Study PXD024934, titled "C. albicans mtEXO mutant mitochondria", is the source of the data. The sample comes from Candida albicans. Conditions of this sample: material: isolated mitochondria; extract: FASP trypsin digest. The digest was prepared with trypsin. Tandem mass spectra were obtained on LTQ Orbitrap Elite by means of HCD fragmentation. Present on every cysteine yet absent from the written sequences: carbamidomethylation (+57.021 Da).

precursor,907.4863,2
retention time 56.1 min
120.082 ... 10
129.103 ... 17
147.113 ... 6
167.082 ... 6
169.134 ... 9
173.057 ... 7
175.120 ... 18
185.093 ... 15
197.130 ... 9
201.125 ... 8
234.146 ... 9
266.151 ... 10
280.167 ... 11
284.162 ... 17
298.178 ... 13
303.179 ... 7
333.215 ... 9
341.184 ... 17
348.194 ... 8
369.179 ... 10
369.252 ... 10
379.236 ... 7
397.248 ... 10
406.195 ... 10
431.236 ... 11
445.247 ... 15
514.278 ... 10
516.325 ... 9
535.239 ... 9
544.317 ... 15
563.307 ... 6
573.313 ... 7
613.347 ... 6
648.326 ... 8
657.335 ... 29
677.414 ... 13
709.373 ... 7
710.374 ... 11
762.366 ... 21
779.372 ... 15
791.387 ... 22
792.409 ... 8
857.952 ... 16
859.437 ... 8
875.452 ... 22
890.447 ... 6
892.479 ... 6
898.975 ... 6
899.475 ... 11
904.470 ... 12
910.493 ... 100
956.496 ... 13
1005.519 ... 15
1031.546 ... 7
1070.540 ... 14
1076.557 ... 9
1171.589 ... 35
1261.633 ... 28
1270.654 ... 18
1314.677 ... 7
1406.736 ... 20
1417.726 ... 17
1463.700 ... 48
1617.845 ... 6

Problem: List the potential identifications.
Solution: VPSIFVTNGGGKPEQQR
Est. probability: 99%
Alternative assignments: nothing close

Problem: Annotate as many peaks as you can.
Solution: 120.08 [imm. F] | 169.13 [a2] | 175.12 [y1] | 197.13 [b2] | 266.15 [b3-H2O] | 280.17 [internal PSI-H2O] | 284.16 [b3] | 298.18 [internal PSI] | 303.18 [y2] | 348.19 [internal SIF] | 369.25 [a4] | 379.24 [b4-H2O] | 397.25 [b4] | 431.24 [y3] | 445.25 [internal PSIF] | 544.32 [b5] | 657.34 [y5] | 709.37 [y13²⁺] | 857.95 [y16²⁺] | 898.98 [precursor-NH3²⁺] | 899.48 [y8] | 956.50 [y9] | 1070.54 [y10] | 1171.59 [y11] | 1270.65 [y12] | 1417.73 [y13] | 1617.85 [y15]